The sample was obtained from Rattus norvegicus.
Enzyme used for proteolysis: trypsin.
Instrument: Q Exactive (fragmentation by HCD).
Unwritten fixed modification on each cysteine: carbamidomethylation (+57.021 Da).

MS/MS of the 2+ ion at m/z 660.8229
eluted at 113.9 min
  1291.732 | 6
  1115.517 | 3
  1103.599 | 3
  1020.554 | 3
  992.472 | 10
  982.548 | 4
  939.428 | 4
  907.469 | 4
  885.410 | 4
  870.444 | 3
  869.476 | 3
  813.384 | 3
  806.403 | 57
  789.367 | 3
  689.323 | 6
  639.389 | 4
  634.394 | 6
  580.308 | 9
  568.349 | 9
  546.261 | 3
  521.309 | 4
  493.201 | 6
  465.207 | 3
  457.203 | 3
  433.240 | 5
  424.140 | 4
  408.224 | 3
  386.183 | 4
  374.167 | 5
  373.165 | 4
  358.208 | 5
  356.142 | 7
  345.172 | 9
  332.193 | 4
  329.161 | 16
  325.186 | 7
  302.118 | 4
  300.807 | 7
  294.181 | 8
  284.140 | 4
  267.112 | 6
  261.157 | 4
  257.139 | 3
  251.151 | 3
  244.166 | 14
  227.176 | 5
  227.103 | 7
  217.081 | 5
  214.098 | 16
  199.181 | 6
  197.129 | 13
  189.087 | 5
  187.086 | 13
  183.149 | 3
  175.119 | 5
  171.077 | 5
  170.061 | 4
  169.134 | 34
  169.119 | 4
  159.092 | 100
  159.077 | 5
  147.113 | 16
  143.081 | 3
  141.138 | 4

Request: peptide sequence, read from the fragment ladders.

The precursor has m/z 660.8229 and charge 2+, which gives a neutral mass of 1319.631 Da.

y ions read from the C-terminal end; the starting point is water plus a proton (19.018):
y1 147.113: +128.095 = K
y2 261.157: +114.044 = N
y3 332.193: +71.036 = A
y4 433.240: +101.047 = T
y5 580.308: +147.068 = F
y7 806.403: +226.095 = perhaps E + P (order unknown)
Going from the last y ion to the whole peptide (MH+): 514.24 = residues not identified by this step

Series: b; read from: N-terminus; start: a proton (1.007):
b2 143.081: +142.074 = perhaps A + A
b3 329.161: +186.080 = W

Given the precursor mass, the b ion at 329.161 and the y ion at 806.403 break bonds that are 186.08 apart: W

From these steps alone: {142.074}WW{226.095}FTANK.

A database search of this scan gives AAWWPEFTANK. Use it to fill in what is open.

142.074: AA, 142.074 by calculation
226.095: PE, 226.095 by calculation
Total: 1319.630 Da calculated, 1319.631 Da from the precursor.

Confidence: very high, 99%
Fragment matches:
| m/z | ion |
|---|---|
| 143.081 | b2 |
| 147.113 | y1 |
| 159.092 | immonium W |
| 227.103 | PE internal |
| 261.157 | y2 |
| 284.140 | WP internal |
| 329.161 | b3 |
| 332.193 | y3 |
| 345.172 | WW-28 internal |
| 373.165 | WW internal |
| 374.167 | PEF internal |
| 433.240 | y4 |
| 580.308 | y5 |
| 806.403 | y7 |